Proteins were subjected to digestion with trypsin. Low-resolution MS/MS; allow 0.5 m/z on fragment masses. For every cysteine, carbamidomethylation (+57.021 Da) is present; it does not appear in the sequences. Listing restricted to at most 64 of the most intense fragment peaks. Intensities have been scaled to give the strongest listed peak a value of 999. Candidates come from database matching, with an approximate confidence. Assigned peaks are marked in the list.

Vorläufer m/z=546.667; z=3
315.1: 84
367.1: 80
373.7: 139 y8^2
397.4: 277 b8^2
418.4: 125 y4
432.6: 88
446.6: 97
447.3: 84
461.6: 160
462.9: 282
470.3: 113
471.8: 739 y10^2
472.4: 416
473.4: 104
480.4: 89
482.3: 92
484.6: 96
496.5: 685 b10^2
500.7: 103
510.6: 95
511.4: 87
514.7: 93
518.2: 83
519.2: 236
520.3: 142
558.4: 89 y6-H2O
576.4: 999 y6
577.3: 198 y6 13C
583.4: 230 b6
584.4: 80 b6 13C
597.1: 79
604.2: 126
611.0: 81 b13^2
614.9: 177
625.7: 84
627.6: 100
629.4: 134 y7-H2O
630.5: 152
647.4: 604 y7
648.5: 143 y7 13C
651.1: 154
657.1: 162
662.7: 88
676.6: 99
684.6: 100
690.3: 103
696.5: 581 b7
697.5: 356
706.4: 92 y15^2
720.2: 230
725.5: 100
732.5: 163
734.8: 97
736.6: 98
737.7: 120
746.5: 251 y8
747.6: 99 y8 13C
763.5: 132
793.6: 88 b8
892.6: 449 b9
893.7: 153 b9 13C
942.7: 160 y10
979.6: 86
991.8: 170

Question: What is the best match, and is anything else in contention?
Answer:
* LLGAEVIPVVAGTGTLK (99%)

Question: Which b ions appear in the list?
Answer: b6, b7, b8, b9, b10 and b13.

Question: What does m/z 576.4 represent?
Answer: m/z 576.4 is y6: the last 6 residues (GTGTLK), charge 1+.

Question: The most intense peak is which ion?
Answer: What appears at m/z 576.4 is y6, namely the last 6 residues (GTGTLK), charge 1+.